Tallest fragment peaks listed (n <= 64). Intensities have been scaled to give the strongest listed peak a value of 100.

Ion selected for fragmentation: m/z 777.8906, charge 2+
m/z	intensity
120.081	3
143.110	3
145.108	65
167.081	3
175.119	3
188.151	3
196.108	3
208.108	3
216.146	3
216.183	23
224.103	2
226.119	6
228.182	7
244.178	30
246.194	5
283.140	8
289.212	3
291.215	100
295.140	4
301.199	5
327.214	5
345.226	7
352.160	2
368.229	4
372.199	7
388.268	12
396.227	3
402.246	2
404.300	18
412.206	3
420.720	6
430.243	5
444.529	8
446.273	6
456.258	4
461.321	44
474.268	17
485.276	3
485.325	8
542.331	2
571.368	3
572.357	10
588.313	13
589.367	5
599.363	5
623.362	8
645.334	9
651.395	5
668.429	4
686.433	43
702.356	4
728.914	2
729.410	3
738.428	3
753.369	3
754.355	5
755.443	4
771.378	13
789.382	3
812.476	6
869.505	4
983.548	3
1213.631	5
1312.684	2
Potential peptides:
- [+144.1021]-VTENGGS[+79.9663]PQGIK[+144.1021]: 99%
PTMs: an iTRAQ 4-plex tag on the N-terminus, phosphorylation on S7 and an iTRAQ 4-plex tag on K12 | Formula: C57[13C]6H108N17[15N]2O24P | Mass error: -1.8 ppm | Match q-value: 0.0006 | Protein match: Ras-responsive element-binding protein 1 (RREB1, Q92766) | Location: 30-41 | Protein's organism: Homo sapiens | Order taken from the database: P8-Q9
Ion assignments:
120.081	3	?
143.110	3	?
145.108	65	intact tag
167.081	3	?
175.119	3	?
188.151	3	?
196.108	3	?
208.108	3	?
216.146	3	?
216.183	23	a1
224.103	2	?
226.119	6	internal PQ
228.182	7	?
244.178	30	b1
246.194	5	?
283.140	8	internal PQG
289.212	3	?
291.215	100	y1
295.140	4	?
301.199	5	?
327.214	5	b2-H2O
345.226	7	b2
352.160	2	?
368.229	4	?
372.199	7	?
388.268	12	?
396.227	3	internal PQGI
402.246	2	?
404.300	18	y2
412.206	3	?
420.720	6	?
430.243	5	?
444.529	8	?
446.273	6	a3
456.258	4	b3-H2O
461.321	44	y3
474.268	17	b3
485.276	3	?
485.325	8	?
542.331	2	?
571.368	3	y4-H2O
572.357	10	y4-NH3
588.313	13	b4
589.367	5	?
599.363	5	?
623.362	8	?
645.334	9	b5
651.395	5	?
668.429	4	?
686.433	43	y5
702.356	4	b6
728.914	2	?
729.410	3	?
738.428	3	?
753.369	3	?
754.355	5	?
755.443	4	?
771.378	13	b7-H3PO4
789.382	3	?
812.476	6	y7-H3PO4
869.505	4	y8-H3PO4
983.548	3	y9-H3PO4
1213.631	5	y11-H3PO4
1312.684	2	?

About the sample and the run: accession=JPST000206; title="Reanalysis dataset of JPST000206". The material is from Homo sapiens. Sample details: strain: HCT116; material: cells; extract: IMAC phosphopeptide enrichment; itraq mix: metastatic clone (116, 117) and non-metastatic parent clone (114, 115). The digestion used trypsin. Instrument of acquisition: LTQ Orbitrap Velos.